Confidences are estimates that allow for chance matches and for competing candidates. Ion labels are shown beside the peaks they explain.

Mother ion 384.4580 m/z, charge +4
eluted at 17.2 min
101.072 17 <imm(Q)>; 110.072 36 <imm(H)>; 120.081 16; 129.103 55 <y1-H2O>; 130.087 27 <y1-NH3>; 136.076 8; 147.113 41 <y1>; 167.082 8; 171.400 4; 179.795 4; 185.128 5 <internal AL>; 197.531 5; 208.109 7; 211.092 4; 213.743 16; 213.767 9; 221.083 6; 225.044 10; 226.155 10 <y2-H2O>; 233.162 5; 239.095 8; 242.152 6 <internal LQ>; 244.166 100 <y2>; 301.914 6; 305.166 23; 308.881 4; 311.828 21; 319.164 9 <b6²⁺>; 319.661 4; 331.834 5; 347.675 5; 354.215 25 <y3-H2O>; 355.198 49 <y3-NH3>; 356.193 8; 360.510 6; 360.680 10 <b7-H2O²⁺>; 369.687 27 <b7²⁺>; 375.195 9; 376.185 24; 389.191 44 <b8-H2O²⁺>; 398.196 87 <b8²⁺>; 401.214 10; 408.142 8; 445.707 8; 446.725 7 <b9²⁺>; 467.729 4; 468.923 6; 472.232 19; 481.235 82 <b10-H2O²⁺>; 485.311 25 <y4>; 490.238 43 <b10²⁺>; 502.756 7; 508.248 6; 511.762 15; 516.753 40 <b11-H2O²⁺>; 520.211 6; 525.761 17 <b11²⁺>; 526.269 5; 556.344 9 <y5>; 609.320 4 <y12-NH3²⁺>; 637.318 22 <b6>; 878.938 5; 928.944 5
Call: GSRQAHTGPSALQPK (99%)
Formula: C64H107N23O21 | Calculated monoisotopic mass: 1533.8012 Da | Intensity explained: 71% | Bond coverage: 8 of 14 | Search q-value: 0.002 | Taxon: Mus musculus | Neutral mass: 1533.803 Da | Order not shown by the fragments: G1-H6, L12-Q13

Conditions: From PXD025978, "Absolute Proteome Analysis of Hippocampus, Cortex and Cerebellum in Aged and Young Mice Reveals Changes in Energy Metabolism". The specimen is from Mus musculus. Recorded for this sample: strain: C57BL/10J; extract: SDS lysate, MED FASP LysC and trypsin digest. The sample was digested using trypsin. Instrument: Q Exactive HF (fragmentation by HCD).